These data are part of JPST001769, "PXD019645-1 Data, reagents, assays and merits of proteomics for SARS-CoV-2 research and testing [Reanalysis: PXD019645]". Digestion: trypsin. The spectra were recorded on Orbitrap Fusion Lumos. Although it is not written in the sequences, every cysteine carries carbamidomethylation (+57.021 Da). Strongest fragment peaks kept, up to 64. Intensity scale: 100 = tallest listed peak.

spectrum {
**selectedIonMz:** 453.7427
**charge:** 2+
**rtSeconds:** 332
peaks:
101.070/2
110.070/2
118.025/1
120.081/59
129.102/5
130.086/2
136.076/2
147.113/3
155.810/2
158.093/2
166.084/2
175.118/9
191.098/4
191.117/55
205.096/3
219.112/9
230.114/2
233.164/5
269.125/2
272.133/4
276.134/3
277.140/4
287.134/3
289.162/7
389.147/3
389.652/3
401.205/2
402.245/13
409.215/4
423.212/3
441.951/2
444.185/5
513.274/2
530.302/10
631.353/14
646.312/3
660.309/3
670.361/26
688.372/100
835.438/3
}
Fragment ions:
m/z 101.070: Imm-Q
m/z 120.081: Imm-F
m/z 158.093: y1-NH3
m/z 175.118: y1
m/z 191.117: a2
m/z 205.096: int. FG
m/z 219.112: b2
m/z 230.114: int. TQ
m/z 269.125: int. GTQ-H2O
m/z 272.133: y2-NH3
m/z 276.134: b3
m/z 287.134: int. GTQ
m/z 289.162: y2
m/z 402.245: y3
m/z 409.215: y7-H2O++
m/z 513.274: y4-NH3
m/z 530.302: y4
m/z 631.353: y5
m/z 670.361: y6-H2O
m/z 688.372: y6
m/z 835.438: y7
Possible identities:
* AFGTQINR (99%)
Modifications: none | Chemical formula: C39H63N13O12 | Precursor error: -1.2 ppm | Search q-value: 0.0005 | Observed mass: 905.471 Da | Stretches of unproven order: none